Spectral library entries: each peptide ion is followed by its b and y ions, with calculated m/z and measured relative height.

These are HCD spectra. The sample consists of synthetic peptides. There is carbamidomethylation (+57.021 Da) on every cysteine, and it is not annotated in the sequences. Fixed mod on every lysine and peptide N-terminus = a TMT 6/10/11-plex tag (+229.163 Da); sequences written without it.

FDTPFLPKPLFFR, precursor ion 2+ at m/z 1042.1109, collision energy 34
mass: 175.119 | intensity: 11 | assignment: y1+
mass: 322.187 | intensity: 4 | assignment: y2+
mass: 377.239 | intensity: 18 | assignment: b1+
mass: 469.256 | intensity: 4 | assignment: y3+
mass: 492.266 | intensity: 100 | assignment: b2+
mass: 567.355 | intensity: 6 | assignment: y7++
mass: 593.313 | intensity: 45 | assignment: b3+
mass: 679.393 | intensity: 16 | assignment: y5+
mass: 702.918 | intensity: 8 | assignment: b8++
mass: 745.958 | intensity: 13 | assignment: y10++
mass: 796.482 | intensity: 36 | assignment: y11++
mass: 837.434 | intensity: 18 | assignment: b5+
mass: 881.521 | intensity: 5 | assignment: b11++
mass: 950.518 | intensity: 24 | assignment: b6+
mass: 955.055 | intensity: 6 | assignment: b12++
mass: 1133.703 | intensity: 44 | assignment: y7+
mass: 1246.787 | intensity: 12 | assignment: y8+
mass: 1393.856 | intensity: 7 | assignment: y9+
mass: 1404.829 | intensity: 6 | assignment: b8+
mass: 1490.909 | intensity: 41 | assignment: y10+
mass: 1591.956 | intensity: 30 | assignment: y11+
mass: 1706.983 | intensity: 4 | assignment: y12+

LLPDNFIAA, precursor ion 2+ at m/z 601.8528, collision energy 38
mass: 161.092 | intensity: 9 | assignment: y2+
mass: 343.254 | intensity: 13 | assignment: b1+
mass: 456.338 | intensity: 57 | assignment: b2+
mass: 553.391 | intensity: 1 | assignment: b3+
mass: 668.418 | intensity: 32 | assignment: b4+
mass: 782.461 | intensity: 100 | assignment: b5+
mass: 929.529 | intensity: 39 | assignment: b6+
mass: 1042.613 | intensity: 1 | assignment: b7+

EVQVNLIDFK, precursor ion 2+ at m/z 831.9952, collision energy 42
mass: 359.213 | intensity: 100 | assignment: b1+
mass: 376.276 | intensity: 31 | assignment: y1+
mass: 458.281 | intensity: 49 | assignment: b2+
mass: 523.344 | intensity: 78 | assignment: y2+
mass: 586.340 | intensity: 70 | assignment: b3+
mass: 638.371 | intensity: 22 | assignment: y3+
mass: 685.408 | intensity: 20 | assignment: b4+
mass: 751.455 | intensity: 11 | assignment: y4+
mass: 799.451 | intensity: 32 | assignment: b5+
mass: 864.539 | intensity: 5 | assignment: y5+
mass: 912.535 | intensity: 12 | assignment: b6+
mass: 978.582 | intensity: 8 | assignment: y6+
mass: 1025.619 | intensity: 4 | assignment: b7+
mass: 1077.651 | intensity: 3 | assignment: y7+
mass: 1140.646 | intensity: 8 | assignment: b8+
mass: 1205.709 | intensity: 2 | assignment: y8+
mass: 1304.778 | intensity: 1 | assignment: y9+

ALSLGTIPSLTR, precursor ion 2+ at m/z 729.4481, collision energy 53
mass: 175.119 | intensity: 52 | assignment: y1+
mass: 276.167 | intensity: 11 | assignment: y2+
mass: 301.207 | intensity: 100 | assignment: b1+
mass: 389.251 | intensity: 5 | assignment: y3+
mass: 414.291 | intensity: 47 | assignment: b2+
mass: 476.283 | intensity: 3 | assignment: y4+
mass: 501.323 | intensity: 59 | assignment: b3+
mass: 573.336 | intensity: 13 | assignment: y5+
mass: 614.407 | intensity: 20 | assignment: b4+
mass: 671.429 | intensity: 39 | assignment: b5+
mass: 686.420 | intensity: 2 | assignment: y6+
mass: 772.477 | intensity: 14 | assignment: b6+
mass: 787.467 | intensity: 2 | assignment: y7+
mass: 844.489 | intensity: 1 | assignment: y8+
mass: 957.573 | intensity: 1 | assignment: y9+

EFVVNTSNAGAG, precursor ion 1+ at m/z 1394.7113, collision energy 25
mass: 359.213 | intensity: 17 | assignment: b1+
mass: 506.281 | intensity: 25 | assignment: b2+
mass: 577.258 | intensity: 2 | assignment: y7+
mass: 605.350 | intensity: 72 | assignment: b3+
mass: 691.301 | intensity: 5 | assignment: y8+
mass: 704.418 | intensity: 100 | assignment: b4+
mass: 790.369 | intensity: 3 | assignment: y9+
mass: 818.461 | intensity: 61 | assignment: b5+
mass: 919.509 | intensity: 59 | assignment: b6+
mass: 1006.541 | intensity: 38 | assignment: b7+
mass: 1036.506 | intensity: 6 | assignment: y11+
mass: 1120.584 | intensity: 50 | assignment: b8+
mass: 1191.621 | intensity: 96 | assignment: b9+
mass: 1248.642 | intensity: 39 | assignment: b10+
mass: 1319.679 | intensity: 66 | assignment: b11+

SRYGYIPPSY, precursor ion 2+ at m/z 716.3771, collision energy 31
mass: 182.081 | intensity: 2 | assignment: y1+
mass: 269.113 | intensity: 4 | assignment: y2+
mass: 366.166 | intensity: 21 | assignment: y3+
mass: 428.729 | intensity: 8 | assignment: b5++
mass: 463.219 | intensity: 100 | assignment: y4+
mass: 473.303 | intensity: 2 | assignment: b2+
mass: 485.271 | intensity: 20 | assignment: b6++
mass: 533.798 | intensity: 46 | assignment: b7++
mass: 582.324 | intensity: 10 | assignment: b8++
mass: 625.840 | intensity: 15 | assignment: b9++
mass: 693.388 | intensity: 3 | assignment: b4+
mass: 856.451 | intensity: 22 | assignment: b5+
mass: 969.536 | intensity: 63 | assignment: b6+
mass: 1066.588 | intensity: 1 | assignment: b7+

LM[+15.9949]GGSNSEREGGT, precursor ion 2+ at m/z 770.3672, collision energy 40
mass: 120.066 | intensity: 12 | assignment: y1+
mass: 177.087 | intensity: 9 | assignment: y2+
mass: 234.108 | intensity: 1 | assignment: y3+
mass: 343.254 | intensity: 100 | assignment: b1+
mass: 363.151 | intensity: 2 | assignment: y4+
mass: 490.290 | intensity: 10 | assignment: b2+
mass: 519.252 | intensity: 52 | assignment: y5+
mass: 547.311 | intensity: 2 | assignment: b3+
mass: 589.295 | intensity: 6 | assignment: b9++
mass: 604.333 | intensity: 9 | assignment: b4+
mass: 648.295 | intensity: 19 | assignment: y6+
mass: 653.817 | intensity: 2 | assignment: b10++
mass: 691.365 | intensity: 9 | assignment: b5+
mass: 710.838 | intensity: 2 | assignment: b12++
mass: 735.327 | intensity: 15 | assignment: y7+
mass: 805.408 | intensity: 14 | assignment: b6+
mass: 849.370 | intensity: 22 | assignment: y8+
mass: 892.440 | intensity: 10 | assignment: b7+
mass: 936.402 | intensity: 11 | assignment: y9+
mass: 993.423 | intensity: 21 | assignment: y10+
mass: 1021.482 | intensity: 9 | assignment: b8+
mass: 1050.445 | intensity: 77 | assignment: y11+

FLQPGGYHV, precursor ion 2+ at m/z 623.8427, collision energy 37
mass: 255.145 | intensity: 78 | assignment: y2+
mass: 377.239 | intensity: 30 | assignment: b1+
mass: 418.208 | intensity: 4 | assignment: y3+
mass: 475.230 | intensity: 3 | assignment: y4+
mass: 490.323 | intensity: 37 | assignment: b2+
mass: 532.251 | intensity: 2 | assignment: y5+
mass: 565.303 | intensity: 6 | assignment: b8++
mass: 618.381 | intensity: 100 | assignment: b3+
mass: 629.304 | intensity: 18 | assignment: y6+
mass: 715.434 | intensity: 1 | assignment: b4+
mass: 772.456 | intensity: 10 | assignment: b5+
mass: 829.477 | intensity: 45 | assignment: b6+
mass: 992.540 | intensity: 29 | assignment: b7+